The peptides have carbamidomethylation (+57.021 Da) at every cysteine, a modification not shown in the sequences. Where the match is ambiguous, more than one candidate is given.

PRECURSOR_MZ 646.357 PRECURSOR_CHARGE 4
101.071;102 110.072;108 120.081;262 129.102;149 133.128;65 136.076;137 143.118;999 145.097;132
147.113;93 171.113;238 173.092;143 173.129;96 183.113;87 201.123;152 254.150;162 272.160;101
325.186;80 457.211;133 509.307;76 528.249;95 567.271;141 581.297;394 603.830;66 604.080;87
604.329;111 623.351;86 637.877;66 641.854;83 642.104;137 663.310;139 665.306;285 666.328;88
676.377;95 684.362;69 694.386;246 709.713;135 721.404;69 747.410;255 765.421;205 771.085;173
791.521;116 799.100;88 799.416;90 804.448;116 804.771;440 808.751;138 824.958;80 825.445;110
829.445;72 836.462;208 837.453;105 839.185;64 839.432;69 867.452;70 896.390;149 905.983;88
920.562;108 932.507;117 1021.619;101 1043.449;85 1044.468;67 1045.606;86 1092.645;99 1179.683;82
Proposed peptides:
1. GITALTSKHEEEKLIQQELSSLK: 0.99
Observed mass: 2581.399 Da
Fragment matches:
m/z 143.118: a2+
m/z 804.771: y21+++
m/z 747.410: y19+++
m/z 171.113: b2+
m/z 771.085: y20+++
m/z 254.150: b3-H2O+
m/z 201.123: internal LS
m/z 129.102: y1-H2O+
m/z 173.092: internal TA
m/z 642.104: precursor-NH3++++
m/z 709.713: y18+++
m/z 145.097: internal TA-CO
m/z 932.507: y8+
m/z 804.448: y7+
m/z 604.329: y15+++
m/z 110.072: imm(H)
m/z 837.453: y14++
m/z 101.071: imm(Q)
m/z 272.160: b3+
m/z 173.129: internal LS-CO
m/z 147.113: y1+
m/z 905.983: y15++
m/z 604.080: y21++++ isotope
m/z 183.113: internal LS-H2O
m/z 641.854: precursor-H2O++++
m/z 325.186: b4-H2O+
m/z 603.830: y21++++

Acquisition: Sample source (organism): Homo sapiens. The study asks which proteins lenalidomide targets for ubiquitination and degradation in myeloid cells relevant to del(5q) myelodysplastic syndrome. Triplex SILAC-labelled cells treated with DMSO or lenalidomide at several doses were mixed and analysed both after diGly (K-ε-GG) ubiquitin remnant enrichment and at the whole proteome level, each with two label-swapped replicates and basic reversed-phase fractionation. The sample: extract: whole proteome; method: triplex SILAC (light/medium/heavy), basic reversed-phase fractionation, Q Exactive; silac mix: light DMSO, medium lenalidomide 1 uM, heavy lenalidomide 10 uM; fraction: 05. Cleavage enzyme: trypsin. Fragmentation was done with HCD.